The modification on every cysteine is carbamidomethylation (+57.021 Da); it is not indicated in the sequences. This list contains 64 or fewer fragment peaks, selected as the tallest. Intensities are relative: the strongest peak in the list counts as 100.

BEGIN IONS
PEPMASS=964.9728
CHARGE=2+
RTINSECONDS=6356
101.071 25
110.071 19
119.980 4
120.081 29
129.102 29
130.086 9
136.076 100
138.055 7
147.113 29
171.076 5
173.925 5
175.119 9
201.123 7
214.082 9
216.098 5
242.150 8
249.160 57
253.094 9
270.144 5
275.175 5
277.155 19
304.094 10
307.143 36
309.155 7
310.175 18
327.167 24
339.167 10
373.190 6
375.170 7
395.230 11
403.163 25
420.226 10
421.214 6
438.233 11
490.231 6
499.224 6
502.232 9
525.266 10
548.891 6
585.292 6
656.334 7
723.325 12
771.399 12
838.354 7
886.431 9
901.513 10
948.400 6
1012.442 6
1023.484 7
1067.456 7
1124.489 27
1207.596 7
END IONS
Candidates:
1) YLQ[+0.9840]STQAIHDVFSQYK	0.50
2) YLQSTQ[+0.9840]AIHDVFSQYK	0.45
Too few site-determining ions to place the modification firmly.
Protein match: Actin-histidine N-methyltransferase (SETD3, Q86TU7) | Location: 196-211 | Taxon: Homo sapiens | Measured neutral mass: 1927.931 Da
Fragment matches, taking the likeliest candidate: 147.11: y1, 310.18: y2, 438.23: y3, 525.27: y4, 771.40: y6, 886.43: y7, 1023.48: y8, 1207.60: y10, 277.16: b2, 129.10: y1-H2O, 130.09: y1-NH3, 420.23: y3-H2O, 421.21: y3-NH3, 249.16: a2, 216.10: internal SQ, 253.09: internal HD, 101.07: immonium Q, 110.07: immonium H, 120.08: immonium F, 136.08: immonium Y

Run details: organism=Homo sapiens. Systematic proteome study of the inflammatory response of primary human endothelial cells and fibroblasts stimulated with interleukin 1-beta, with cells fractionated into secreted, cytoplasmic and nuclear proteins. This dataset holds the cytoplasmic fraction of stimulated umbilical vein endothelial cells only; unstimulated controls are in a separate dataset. Cells stimulated with interleukin 1-beta, fractionated into cytoplasmic fraction; proteins digested for bottom-up data-dependent LC-MS/MS on a Q Exactive Orbitrap; MaxQuant label-free quantification. Sample conditions: strain: HUVEC (primary human umbilical vein endothelial cells); material: endothelial cells; treatment: interleukin 1-beta; extract: cytoplasmic fraction; method: Q Exactive, data-dependent acquisition, label-free. Peptides were generated by digestion with trypsin. Ions fragmented via HCD.